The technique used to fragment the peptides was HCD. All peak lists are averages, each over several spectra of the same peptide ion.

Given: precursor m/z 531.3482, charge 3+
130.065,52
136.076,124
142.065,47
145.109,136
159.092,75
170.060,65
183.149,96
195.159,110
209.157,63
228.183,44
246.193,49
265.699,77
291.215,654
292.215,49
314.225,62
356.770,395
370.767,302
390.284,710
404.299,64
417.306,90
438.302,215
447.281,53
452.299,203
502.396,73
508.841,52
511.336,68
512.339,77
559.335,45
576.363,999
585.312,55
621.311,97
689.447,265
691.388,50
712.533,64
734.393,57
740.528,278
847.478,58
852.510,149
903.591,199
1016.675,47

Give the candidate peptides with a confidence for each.
(itraq4)-K(itraq4)IPIYIWVK(itraq4), 99%

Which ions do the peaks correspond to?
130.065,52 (unassigned)
136.076,124 (Imm-Y)
142.065,47 (unassigned)
145.109,136 (tag ion)
159.092,75 (Imm-W)
170.060,65 (unassigned)
183.149,96 (unassigned)
195.159,110 (unassigned)
209.157,63 (b_1++)
228.183,44 (unassigned)
246.193,49 (unassigned)
265.699,77 (b_2++)
291.215,654 (y_1)
292.215,49 (y_1 13C)
314.225,62 (b_3++)
356.770,395 (unassigned)
370.767,302 (b_4++)
390.284,710 (y_2)
404.299,64 (unassigned)
417.306,90 (b_1)
438.302,215 (unassigned)
447.281,53 (unassigned)
452.299,203 (b_5++)
502.396,73 (a_2)
508.841,52 (b_6++)
511.336,68 (unassigned)
512.339,77 (unassigned)
559.335,45 (y_3-NH3)
576.363,999 (y_3)
585.312,55 (unassigned)
621.311,97 (unassigned)
689.447,265 (y_4)
691.388,50 (unassigned)
712.533,64 (a_4)
734.393,57 (unassigned)
740.528,278 (b_4)
847.478,58 (unassigned)
852.510,149 (y_5)
903.591,199 (b_5)
1016.675,47 (b_6)

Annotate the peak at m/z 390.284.
m/z 390.284 is assigned as y_2, that is, the last 2 residues (VK), charge 1+.

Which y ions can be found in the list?
y1, y2, y3, y4 and y5.

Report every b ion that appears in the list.
b1, b2, b3, b4, b5 and b6.